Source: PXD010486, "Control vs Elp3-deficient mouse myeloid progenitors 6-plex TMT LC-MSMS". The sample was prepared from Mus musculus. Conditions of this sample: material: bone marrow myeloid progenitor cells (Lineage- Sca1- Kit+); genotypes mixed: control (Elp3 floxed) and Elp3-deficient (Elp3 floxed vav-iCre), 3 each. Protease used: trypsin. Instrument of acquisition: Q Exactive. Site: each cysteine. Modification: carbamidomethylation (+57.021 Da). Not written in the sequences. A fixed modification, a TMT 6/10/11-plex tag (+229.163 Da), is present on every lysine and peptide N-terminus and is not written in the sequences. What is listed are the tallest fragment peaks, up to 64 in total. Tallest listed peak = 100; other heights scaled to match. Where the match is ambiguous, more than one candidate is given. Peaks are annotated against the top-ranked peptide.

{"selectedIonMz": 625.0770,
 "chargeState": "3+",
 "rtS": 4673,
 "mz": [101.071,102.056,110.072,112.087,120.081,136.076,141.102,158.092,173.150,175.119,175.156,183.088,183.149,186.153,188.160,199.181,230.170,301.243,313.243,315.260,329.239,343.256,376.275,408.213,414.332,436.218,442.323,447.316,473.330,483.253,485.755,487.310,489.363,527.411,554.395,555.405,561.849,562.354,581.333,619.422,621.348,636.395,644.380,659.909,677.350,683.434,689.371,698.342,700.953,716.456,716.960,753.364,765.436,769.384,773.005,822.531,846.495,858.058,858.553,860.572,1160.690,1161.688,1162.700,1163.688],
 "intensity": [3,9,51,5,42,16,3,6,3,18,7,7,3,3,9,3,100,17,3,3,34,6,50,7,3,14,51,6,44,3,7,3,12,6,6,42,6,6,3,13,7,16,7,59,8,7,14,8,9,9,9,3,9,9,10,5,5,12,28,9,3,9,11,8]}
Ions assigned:
376.28 → y1 +K
473.33 → y2 +P
636.40 → y3 +Y
765.44 → y4 +Q(+0.98)
561.85 → y5++ +K
659.91 → y7++ +PV
716.46 → y8++ +I
773.01 → y9++ +L
329.24 → b1 +V
442.32 → b2 +L
555.41 → b3 +I
619.42 → b7++
700.95 → b8++ +Y
301.24 → a1
414.33 → a2
527.41 → a3
487.31 → KQ(+0.98) internal
683.43 → PVKQ(+0.98) internal
846.50 → PVKQ(+0.98)Y internal
136.08 → immonium Y
230.17 → cleaved tag
562.35 → y5++ 13C
716.96 → y8++ 13C
Candidate sequences:
1) VLIPVKQ(+0.98)YPK - secure, 99%
PTMs: deamidation on Q7
Bonds covered: 8 of 9
Residues whose order the peaks leave open: P4-V5